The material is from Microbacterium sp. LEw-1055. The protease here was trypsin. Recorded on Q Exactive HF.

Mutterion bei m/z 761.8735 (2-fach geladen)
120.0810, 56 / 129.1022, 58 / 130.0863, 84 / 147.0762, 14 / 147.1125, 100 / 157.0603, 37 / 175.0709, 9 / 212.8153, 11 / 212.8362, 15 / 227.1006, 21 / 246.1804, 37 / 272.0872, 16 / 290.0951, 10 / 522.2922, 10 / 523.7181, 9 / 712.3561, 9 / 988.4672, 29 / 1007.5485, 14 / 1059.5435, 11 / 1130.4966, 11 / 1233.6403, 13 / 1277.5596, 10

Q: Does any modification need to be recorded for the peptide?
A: The answer is no.

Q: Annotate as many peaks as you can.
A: 147.11 -> y_1 +K; 246.18 -> y_2 +V; 522.29 -> y_4 +EF; 1007.55 -> y_8; 1233.64 -> y_10 +PE; 175.07 -> b_2 +SS; 290.10 -> b_3 +D; 1130.50 -> b_10; 1277.56 -> b_11 +F; 129.10 -> y_1-H2O; 130.09 -> y_1-NH3; 157.06 -> b_2-H2O; 272.09 -> b_3-H2O; 147.08 -> a_2; 227.10 -> int PE; 712.36 -> int PETLRD; 120.08 -> F immonium

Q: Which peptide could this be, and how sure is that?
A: SSDPETLRDEFVK (high)

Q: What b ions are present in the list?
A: b2, b3, b10 and b11.

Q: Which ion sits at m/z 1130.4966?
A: The signal at m/z 1130.4966 corresponds to b_10, namely the first 10 residues (SSDPETLRDE), charge 1+.

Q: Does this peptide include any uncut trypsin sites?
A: 1, located after R8.

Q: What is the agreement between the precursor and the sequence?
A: +0.9 ppm, based on a calculated m/z of 761.8728.